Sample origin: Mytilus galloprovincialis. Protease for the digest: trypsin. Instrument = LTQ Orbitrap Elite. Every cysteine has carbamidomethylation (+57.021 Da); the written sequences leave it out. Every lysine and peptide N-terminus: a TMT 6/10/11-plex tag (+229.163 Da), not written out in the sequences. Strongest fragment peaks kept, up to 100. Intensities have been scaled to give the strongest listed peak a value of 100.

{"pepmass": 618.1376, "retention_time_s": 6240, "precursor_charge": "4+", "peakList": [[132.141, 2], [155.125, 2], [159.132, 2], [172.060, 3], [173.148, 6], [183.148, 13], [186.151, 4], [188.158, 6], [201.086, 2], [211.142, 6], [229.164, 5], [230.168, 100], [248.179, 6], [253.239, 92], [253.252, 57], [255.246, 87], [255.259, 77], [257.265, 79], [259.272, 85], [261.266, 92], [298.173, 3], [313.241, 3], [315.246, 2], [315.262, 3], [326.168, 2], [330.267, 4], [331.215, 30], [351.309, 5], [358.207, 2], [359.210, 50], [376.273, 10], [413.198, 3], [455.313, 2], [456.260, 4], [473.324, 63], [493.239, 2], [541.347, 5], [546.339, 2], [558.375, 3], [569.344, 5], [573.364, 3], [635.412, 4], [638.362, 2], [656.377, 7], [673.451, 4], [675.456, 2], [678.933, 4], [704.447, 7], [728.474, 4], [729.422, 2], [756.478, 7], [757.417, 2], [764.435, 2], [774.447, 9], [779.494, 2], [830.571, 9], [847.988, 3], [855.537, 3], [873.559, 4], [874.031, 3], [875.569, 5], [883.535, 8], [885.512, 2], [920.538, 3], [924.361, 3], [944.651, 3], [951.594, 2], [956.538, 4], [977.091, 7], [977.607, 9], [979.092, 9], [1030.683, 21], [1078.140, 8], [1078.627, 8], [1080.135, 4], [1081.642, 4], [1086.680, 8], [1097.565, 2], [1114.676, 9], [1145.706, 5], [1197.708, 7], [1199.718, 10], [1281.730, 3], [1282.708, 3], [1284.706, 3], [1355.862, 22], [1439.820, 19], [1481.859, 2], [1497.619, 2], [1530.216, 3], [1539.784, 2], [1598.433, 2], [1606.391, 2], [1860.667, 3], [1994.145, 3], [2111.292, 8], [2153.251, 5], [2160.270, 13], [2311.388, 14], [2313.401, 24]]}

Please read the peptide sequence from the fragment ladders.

For the precursor at m/z 618.1376 in charge state 4+, the neutral mass is 2468.521 Da.

y ions in order from the C-terminus, measured from water plus a proton (19.018):
y1 376.273: +357.255 = K(+229.16)
y2 473.324: +97.051 = P
y3 830.571: +357.247 = K(+229.16)
y5 1030.683: +200.112 = a mass that would fit L/I + S, or T + V
y ion 1355.862: +325.179 = unidentified residues
Final y -> MH+: 1113.67 = unidentified residues

b series, N-terminal residue first, counted from a proton (1.007):
b1 359.210: +358.203 = E with the terminal +229.16
b2 456.260: +97.050 = P
b3 569.344: +113.084 = L/I
b4 656.377: +87.033 = S
b5 757.417: +101.040 = T
b6 1114.676: +357.259 = K(+229.16)

Partial sequence: EPLSTK<325.179><200.112>KPK. L is written for L/I.

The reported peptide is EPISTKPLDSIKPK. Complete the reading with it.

- PLD: calculated 325.164, observed 325.179
- SI: calculated 200.116, observed 200.112
Total: 2468.539 Da calculated, 2468.521 Da from the precursor.

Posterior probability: 0.99
Ions assigned: intact tag 230.168; y2 473.324; b1 359.210; a1 331.215; y8 1355.862; y5 1030.683; y1 376.273; b6 1114.676; y3 830.571; a6 1086.680; y13+++ 704.447; b4 656.377; a3 541.347; b3 569.344; b2 456.260; y6++ 573.364; b4-H2O 638.362; b5 757.417; y2-H2O 455.313